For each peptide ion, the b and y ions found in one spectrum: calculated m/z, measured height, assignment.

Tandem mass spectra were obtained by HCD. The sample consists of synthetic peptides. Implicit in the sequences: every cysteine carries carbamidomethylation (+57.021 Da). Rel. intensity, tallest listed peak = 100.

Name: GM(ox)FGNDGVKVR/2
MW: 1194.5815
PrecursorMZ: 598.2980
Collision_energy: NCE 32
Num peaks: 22
175.12 28 y1
205.06 64 b2
274.19 16 y2
279.69 2 y5^2+
337.20 2 y6^2+
352.13 9 b3
394.22 8 y7^2+
402.28 24 y3
409.15 3 b4
422.74 23 y8^2+
496.27 83 y9^2+
501.35 5 y4
523.20 1 b5
558.37 66 y5
569.79 12 y10^2+
638.22 2 b6
673.40 29 y6
787.44 30 y7
794.31 1 b8
844.46 87 y8
991.53 100 y9
1021.48 2 b10

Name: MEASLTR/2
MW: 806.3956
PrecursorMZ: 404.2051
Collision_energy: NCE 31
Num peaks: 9
175.12 9 y1
238.65 1 y4^2+
261.09 21 b2
276.17 6 y2
332.13 3 b3
389.25 6 y3
476.28 26 y4
547.32 100 y5
676.36 55 y6

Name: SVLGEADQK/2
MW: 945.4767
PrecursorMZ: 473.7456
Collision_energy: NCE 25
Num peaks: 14
147.11 2 y1
187.11 54 b2
275.17 7 y2
300.19 9 b3
357.21 2 b4
380.70 33 y7^2+
390.20 2 y3
430.23 1 y8^2+
461.24 7 y4
590.28 7 y5
647.30 58 y6
672.32 1 b7
760.38 100 y7
859.45 1 y8

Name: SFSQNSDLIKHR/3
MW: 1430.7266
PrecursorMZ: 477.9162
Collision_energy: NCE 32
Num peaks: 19
175.12 24 y1
220.64 1 y3^2+
235.11 27 b2
277.18 2 y4^2+
312.18 32 y2
322.14 2 b3
333.72 7 y5^2+
391.24 3 y6^2+
434.75 9 y7^2+
440.27 36 y3
491.78 31 y8^2+
553.36 21 y4
555.80 10 y9^2+
599.32 100 y10^2+
666.44 18 y5
672.85 3 y11^2+
781.47 13 y6
868.50 17 y7
982.54 34 y8

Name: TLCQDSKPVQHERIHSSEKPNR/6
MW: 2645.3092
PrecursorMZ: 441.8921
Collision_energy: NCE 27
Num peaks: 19
175.12 5 y1
193.61 12 y3^2+
215.14 14 b2
289.16 3 y2
365.70 4 y6^2+
386.21 45 y3
409.21 13 y7^2+
451.57 8 y11^3+
497.26 31 y12^3+
514.31 5 y4
534.28 14 y9^2+
539.95 15 y13^3+
572.97 10 y14^3+
605.32 100 y15^3+
676.86 4 y11^2+
715.37 9 y18^3+
730.38 4 y6
745.38 9 y12^2+
809.41 5 y13^2+

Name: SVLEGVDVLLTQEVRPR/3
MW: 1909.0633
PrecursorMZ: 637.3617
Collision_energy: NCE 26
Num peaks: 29
175.12 1 y1
187.11 32 b2
264.17 1 y4^2+
272.17 1 y2
300.19 10 b3
328.70 1 y5^2+
392.72 1 y6^2+
428.27 1 y3
429.23 4 b4
443.25 1 y7^2+
486.26 1 b5
499.79 1 y8^2+
527.34 1 y4
556.33 3 y9^2+
585.32 1 b6
605.87 4 y10^2+
663.38 15 y11^2+
700.35 1 b7
712.91 7 y12^2+
741.43 69 y13^2+
784.44 1 y6
799.42 1 b8
805.95 60 y14^2+
862.49 100 y15^2+
868.48 1 b16^2+
912.02 1 y16^2+
912.50 1 b9
998.57 1 y8
1111.66 1 y9

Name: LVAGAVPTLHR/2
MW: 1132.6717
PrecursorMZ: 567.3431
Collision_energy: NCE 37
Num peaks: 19
175.12 17 y1
213.16 33 b2
284.20 3 b3
312.18 14 y2
312.18 14 y5^2+
341.22 5 b4
361.72 1 y6^2+
412.26 8 b5
425.26 2 y3
425.75 1 y8^2+
461.27 1 y9^2+
511.32 1 b6
526.31 4 y4
623.36 100 y5
722.43 19 y6
793.47 9 y7
850.49 31 y8
921.53 95 y9
1020.59 3 y10

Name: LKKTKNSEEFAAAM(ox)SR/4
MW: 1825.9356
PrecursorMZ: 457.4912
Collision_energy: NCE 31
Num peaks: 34
175.12 11 y1
205.10 4 y3^2+
240.62 25 y4^2+
242.19 16 b2
262.15 35 y2
276.13 21 y5^2+
300.22 1 b5^2+
310.52 1 b8^3+
311.65 5 y6^2+
353.53 4 b9^3+
357.24 1 b6^2+
370.28 3 b3
385.19 1 y7^2+
400.75 1 b7^2+
402.56 6 b10^3+
409.19 73 y3
426.23 2 b11^3+
465.27 8 b8^2+
471.33 3 b4
480.22 100 y4
529.80 51 b9^2+
551.26 87 y5
571.96 2 y15^3+
599.42 1 b5
603.33 51 b10^2+
622.30 18 y6
638.85 36 b11^2+
674.37 15 b12^2+
709.89 2 b13^2+
713.47 1 b6
769.37 1 y7
929.54 1 b8
1058.58 3 b9
1205.65 1 b10

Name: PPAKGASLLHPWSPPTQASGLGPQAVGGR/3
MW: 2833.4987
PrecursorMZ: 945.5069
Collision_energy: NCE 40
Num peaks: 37
175.12 25 y1
195.11 31 b2
232.14 7 y2
266.15 18 b3
289.16 35 y3
342.69 4 y7^2+
388.23 23 y4
394.24 47 b4
451.27 12 b5
459.27 27 y5
486.78 45 b10^2+
522.30 15 b6
535.31 14 b11^2+
587.33 4 y6
609.34 15 b7
628.35 8 b12^2+
671.87 9 b13^2+
684.38 41 y7
698.37 9 y15^2+
722.42 36 b8
741.40 85 y8
746.90 100 y16^2+
835.50 72 b9
854.48 20 y9
911.51 51 y10
972.56 67 b10
998.54 78 y11
1069.57 67 y12
1197.63 27 y13
1298.68 23 y14
1342.73 5 b13
1395.73 61 y15
1492.79 79 y16
1579.82 30 y17
1765.90 5 y18
1765.94 5 b17
1862.95 14 y19

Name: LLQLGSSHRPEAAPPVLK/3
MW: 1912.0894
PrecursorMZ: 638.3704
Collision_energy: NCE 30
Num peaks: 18
147.11 28 y1
227.18 38 b2
260.20 19 y2
355.23 48 b3
461.27 4 y9^2+
468.32 5 b4
539.32 8 y10^2+
553.37 14 y5
607.85 12 y11^2+
651.37 12 y12^2+
680.87 9 b13^2+
694.89 11 y13^2+
723.40 100 y14^2+
729.40 4 b14^2+
779.94 86 y15^2+
827.46 17 b16^2+
843.97 66 y16^2+
900.51 6 y17^2+

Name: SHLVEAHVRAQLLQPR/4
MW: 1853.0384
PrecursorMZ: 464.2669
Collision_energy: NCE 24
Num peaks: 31
175.12 3 y1
225.10 40 b2
257.16 1 y4^2+
272.17 10 y2
283.65 1 b5^2+
338.18 9 b3
387.70 7 b7^2+
400.23 12 y3
406.58 17 y10^3+
410.22 6 b11^3+
430.26 55 y11^3+
437.25 6 b4
447.92 13 b12^3+
473.27 7 y12^3+
485.61 6 b13^3+
491.30 9 y8^2+
506.30 21 y13^3+
513.31 8 y4
528.30 4 b14^3+
540.84 30 y9^2+
543.99 100 y14^3+
566.29 16 b5
589.68 2 y15^3+
609.36 12 y10^2+
614.83 8 b11^2+
637.33 5 b6
644.88 6 y11^2+
671.37 12 b12^2+
709.40 19 y12^2+
727.91 4 b13^2+
758.94 2 y13^2+

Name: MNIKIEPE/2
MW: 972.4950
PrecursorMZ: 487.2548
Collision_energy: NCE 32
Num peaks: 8
148.06 83 y1
245.11 100 y2
246.09 32 b2
487.24 27 y4
600.35 16 b5
728.42 14 y6
729.40 33 b6
842.46 11 y7

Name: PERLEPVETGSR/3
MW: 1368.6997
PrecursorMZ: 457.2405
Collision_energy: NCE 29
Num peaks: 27
175.12 2 y1
192.11 1 b3^2+
210.61 4 y4^2+
227.10 2 b2
248.65 2 b4^2+
262.15 2 y2
275.14 1 y5^2+
313.17 22 b5^2+
319.17 14 y3
361.70 100 b6^2+
373.20 14 y7^2+
383.20 2 b3
411.23 12 b7^2+
420.22 37 y4
475.75 9 b8^2+
496.29 3 b4
526.27 2 b9^2+
549.26 57 y5
554.79 1 b10^2+
572.31 2 y10^2+
625.33 30 b5
636.83 7 y11^2+
648.33 7 y6
722.38 4 b6
745.38 6 y7
821.45 8 b7
950.49 2 b8